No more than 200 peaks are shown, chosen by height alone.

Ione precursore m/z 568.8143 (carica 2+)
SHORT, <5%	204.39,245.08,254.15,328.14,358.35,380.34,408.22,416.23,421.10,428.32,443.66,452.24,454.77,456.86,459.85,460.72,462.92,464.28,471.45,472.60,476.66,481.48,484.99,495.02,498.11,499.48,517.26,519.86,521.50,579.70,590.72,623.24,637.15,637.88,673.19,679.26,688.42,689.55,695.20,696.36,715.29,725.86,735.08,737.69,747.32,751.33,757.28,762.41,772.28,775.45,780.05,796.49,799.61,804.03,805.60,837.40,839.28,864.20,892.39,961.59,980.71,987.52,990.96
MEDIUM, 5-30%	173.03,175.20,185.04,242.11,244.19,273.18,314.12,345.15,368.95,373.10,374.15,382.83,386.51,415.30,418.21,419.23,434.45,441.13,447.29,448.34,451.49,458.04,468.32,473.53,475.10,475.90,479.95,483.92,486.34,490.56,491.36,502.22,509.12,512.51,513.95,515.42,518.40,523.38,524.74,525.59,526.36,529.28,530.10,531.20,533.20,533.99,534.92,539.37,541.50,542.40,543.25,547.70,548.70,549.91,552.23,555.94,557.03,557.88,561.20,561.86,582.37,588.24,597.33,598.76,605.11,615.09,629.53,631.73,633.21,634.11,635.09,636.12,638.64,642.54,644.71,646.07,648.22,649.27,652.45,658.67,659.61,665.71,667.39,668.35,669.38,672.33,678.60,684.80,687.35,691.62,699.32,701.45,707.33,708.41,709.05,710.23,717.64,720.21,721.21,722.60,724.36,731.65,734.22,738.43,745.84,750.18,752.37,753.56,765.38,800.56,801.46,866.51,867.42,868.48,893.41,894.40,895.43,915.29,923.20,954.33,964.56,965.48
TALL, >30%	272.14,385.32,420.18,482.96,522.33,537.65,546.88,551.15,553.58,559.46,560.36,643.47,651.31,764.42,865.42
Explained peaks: y2 +PR 272.14, y3 +L 385.32, y4 +H 522.33, y5 +E 651.31, y6 +L 764.42, y6++ 382.83, y7 +E 893.41, y7++ 447.29, y8 +A 964.56, y8++ 482.96, y9++ +A 518.40, b2 +TA 173.03, b3 +A 244.19, b4 +E 373.10, b7 +LEH 752.37, b8 +L 865.42, a4 345.15, prec-H2O++ 559.46, b4 isotope 374.15, y3 isotope 386.51, y4 isotope 523.38, y5 isotope 652.45, b7 isotope 753.56, y6 isotope 765.38, b8 isotope 866.51, y7 isotope 894.40, y8 isotope 965.48
Best candidate: TAAELEHLPR
Confidence: 0.99
PTMs: none; Chemical formula: C49H81N15O16; Theoretical neutral mass: 1135.5986 Da; Bond coverage: 8 of 9; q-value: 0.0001; Residues the ladder does not order: P9-R10

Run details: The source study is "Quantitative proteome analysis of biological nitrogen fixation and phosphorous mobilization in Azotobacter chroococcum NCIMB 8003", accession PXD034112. Experimental condition: organism: Azotobacter chroococcum; strain: NCIMB 8003; material: cells. Digestion enzyme: trypsin. For these measurements the instrument was Orbitrap Fusion and fragmentation was done by CID. The fragment scans are low resolution (about ±0.5 m/z).